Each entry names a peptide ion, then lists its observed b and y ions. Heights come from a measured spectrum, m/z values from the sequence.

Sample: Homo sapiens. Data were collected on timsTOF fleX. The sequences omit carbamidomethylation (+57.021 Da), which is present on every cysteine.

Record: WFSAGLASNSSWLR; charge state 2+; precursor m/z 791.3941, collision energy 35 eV
(288.203 41.21) (y2)
(334.155 58.01) (b2)
(421.187 100.00) (b3)
(474.282 45.80) (y3)
(492.224 41.99) (b4)
(549.246 25.20) (b5)
(561.314 64.89) (y4)
(648.346 54.98) (y5)
(662.330 47.34) (b6)
(733.367 41.21) (b7)
(762.389 23.67) (y6)
(820.399 35.11) (b8)
(849.421 58.01) (y7)
(920.458 72.51) (y8)
(1033.542 35.11) (y9)
(1090.564 74.02) (y10)
(1161.601 9.16) (y11)
(1248.633 68.70) (y12)

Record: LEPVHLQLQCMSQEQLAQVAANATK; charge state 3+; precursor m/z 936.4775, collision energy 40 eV
(248.160 100.00) (y2)
(409.232 61.67) (b7^2)
(433.241 51.12) (y4)
(493.785 57.13) (y10^2)
(504.278 55.62) (y5)
(575.315 21.80) (y6)
(576.314 53.37) (b5)
(609.819 78.96) (b10^2)
(622.336 22.56) (y12^2)
(674.383 61.67) (y7)
(718.855 80.47) (b12^2)
(802.442 87.21) (y8)
(817.457 27.81) (b7)
(847.405 40.60) (b14^2)
(873.479 81.20) (y9)
(911.435 82.71) (b15^2)
(939.446 75.20) (y17^2)
(967.977 57.13) (b16^2)
(986.563 16.54) (y10)
(995.988 35.33) (y18^2)
(1003.495 56.40) (b17^2)
(1058.599 36.84) (b9)
(1060.017 57.91) (y19^2)
(1067.525 63.13) (b18^2)
(1114.621 47.36) (y11)
(1152.577 27.08) (b20^2)
(1218.630 42.11) (b10)
(1283.149 42.11) (y23^2)
(1371.723 18.04) (y13)
(1458.755 8.27) (y14)
(1564.761 8.27) (b13)

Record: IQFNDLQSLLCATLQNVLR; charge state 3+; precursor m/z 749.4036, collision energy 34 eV
(242.150 36.21) (b2)
(288.203 23.56) (y2)
(387.271 47.71) (y3)
(389.218 43.68) (b3)
(501.314 61.47) (y4)
(503.261 44.82) (b4)
(537.790 51.71) (y9^2)
(594.332 64.36) (y10^2)
(618.288 72.41) (b5)
(629.373 83.35) (y5)
(694.390 40.80) (y12^2)
(731.372 31.03) (b6)
(742.457 100.00) (y6)
(843.505 80.47) (y7)
(859.431 55.18) (b7)
(914.542 60.94) (y8)
(946.463 59.77) (b8)
(1003.030 32.76) (y17^2)
(1059.547 33.91) (b9)
(1074.572 48.85) (y9)
(1172.631 24.71) (b10)
(1187.656 24.71) (y10)
(1332.662 16.09) (b11)
(1387.773 6.32) (y12)
(1403.699 16.09) (b12)
(1504.746 16.66) (b13)
(1515.831 42.53) (y13)

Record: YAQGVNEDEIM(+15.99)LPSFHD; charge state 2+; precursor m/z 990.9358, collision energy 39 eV
(363.166 79.44) (b3)
(519.256 90.43) (b5)
(602.257 97.27) (y5)
(715.341 43.85) (y6)
(762.342 47.95) (b7)
(862.376 57.52) (y7)
(975.460 16.44) (y8)
(1119.495 100.00) (b10)
(1219.530 84.91) (y10)
(1266.531 58.89) (b11)
(1379.615 54.79) (b12)

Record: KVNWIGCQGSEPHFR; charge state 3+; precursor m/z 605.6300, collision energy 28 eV
(278.653 53.81) (y4^2)
(322.187 46.78) (y2)
(415.201 35.67) (y7^2)
(429.718 27.49) (b7^2)
(459.246 39.18) (y3)
(479.230 67.24) (y8^2)
(528.293 12.87) (b4)
(556.299 52.64) (y4)
(565.774 54.98) (b10^2)
(587.757 62.01) (y10^2)
(630.296 83.06) (b11^2)
(641.377 32.15) (b5)
(644.299 39.77) (y11^2)
(685.342 54.98) (y5)
(698.398 33.33) (b6)
(737.338 29.83) (y12^2)
(747.351 39.77) (b13^2)
(772.374 40.94) (y6)
(794.360 49.12) (y13^2)
(829.395 61.43) (y7)
(843.894 100.00) (y14^2)
(858.429 67.82) (b7)
(957.454 36.25) (y8)
(1043.509 26.32) (b9)
(1174.506 18.71) (y10)
(1287.590 45.02) (y11)

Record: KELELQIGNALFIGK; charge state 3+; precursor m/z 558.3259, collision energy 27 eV
(258.145 20.28) (b2)
(317.218 17.03) (y3)
(371.211 18.38) (b6^2)
(371.229 24.06) (b3)
(410.240 16.21) (y8^2)
(456.263 15.94) (b8^2)
(464.287 39.72) (y4)
(466.782 7.03) (y9^2)
(500.271 26.49) (b4)
(513.285 24.60) (b9^2)
(548.803 23.78) (b10^2)
(577.371 23.24) (y5)
(613.356 40.55) (b5)
(648.408 3.24) (y6)
(741.414 100.00) (b6)
(762.451 48.39) (y7)
(819.472 61.91) (y8)
(854.498 21.62) (b7)
(911.520 12.71) (b8)
(932.556 17.03) (y9)
(1025.563 15.41) (b9)
(1060.615 8.11) (y10)
(1096.600 16.49) (b10)
(1209.684 12.16) (b11)

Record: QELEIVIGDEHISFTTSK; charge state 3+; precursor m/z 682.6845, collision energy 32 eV
(436.240 60.11) (y4)
(460.745 36.60) (y8^2)
(500.235 29.42) (b4)
(525.267 54.88) (y9^2)
(583.309 34.64) (y5)
(611.291 62.11) (y11^2)
(613.319 27.44) (b5)
(667.833 58.84) (y12^2)
(717.367 54.88) (y13^2)
(773.909 41.82) (y14^2)
(783.425 100.00) (y7)
(838.430 66.65) (y15^2)
(894.973 9.80) (y16^2)
(1049.526 28.10) (y9)
(1221.575 30.05) (y11)
(1334.659 39.87) (y12)

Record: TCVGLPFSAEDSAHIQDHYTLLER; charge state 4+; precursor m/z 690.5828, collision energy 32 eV
(262.086 53.96) (b2)
(361.154 100.00) (b3)
(418.175 35.23) (b4)
(466.253 48.85) (y7^2)
(531.260 35.23) (b5)
(628.312 54.54) (b6)
(631.377 21.02) (y5)
(644.338 39.21) (y10^2)
(712.868 30.10) (y11^2)
(748.386 43.19) (y12^2)
(791.902 47.17) (y13^2)
(794.441 26.71) (y6)
(849.416 50.59) (y14^2)
(913.937 26.71) (y15^2)
(914.912 57.37) (b17^2)
(933.450 7.95) (b9)
(949.456 59.67) (y16^2)
(992.972 47.17) (y17^2)
(1046.526 17.61) (y8)
(1066.506 34.67) (y18^2)
(1115.032 43.19) (y19^2)
(1174.585 7.95) (y9)

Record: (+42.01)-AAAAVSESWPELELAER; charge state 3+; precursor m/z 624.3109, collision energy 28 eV
(256.129 43.12) (b3)
(327.166 65.53) (b4)
(375.199 9.48) (y3)
(426.235 61.23) (b5)
(478.756 96.53) (y8^2)
(488.283 59.47) (y4)
(513.267 8.62) (b6)
(571.796 100.00) (y9^2)
(617.325 66.36) (y5)
(723.349 50.00) (y12^2)
(729.341 19.82) (b8)
(730.409 59.47) (y6)
(808.402 51.71) (y14^2)
(859.452 26.73) (y7)
(956.505 79.30) (y8)
(1142.584 22.41) (y9)
(1229.616 47.41) (y10)

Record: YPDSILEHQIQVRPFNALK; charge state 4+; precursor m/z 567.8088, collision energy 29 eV
(478.230 42.46) (b8^2)
(542.259 60.89) (b9^2)
(576.266 29.61) (b5)
(593.359 62.01) (y10^2)
(657.388 100.00) (y11^2)
(689.350 27.37) (b6)
(725.917 20.12) (y12^2)
(790.415 32.96) (b13^2)
(790.439 43.02) (y13^2)
(846.981 49.17) (y14^2)
(947.039 32.40) (y16^2)

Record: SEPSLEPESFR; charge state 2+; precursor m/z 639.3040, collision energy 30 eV
(409.219 40.11) (y3)
(514.251 29.08) (b5)
(538.262 45.34) (y4)
(635.315 100.00) (y5)
(643.293 48.83) (b6)
(740.346 39.53) (b7)
(764.357 34.89) (y6)
(877.441 34.89) (y7)
(964.473 43.60) (y8)
(1061.526 15.70) (y9)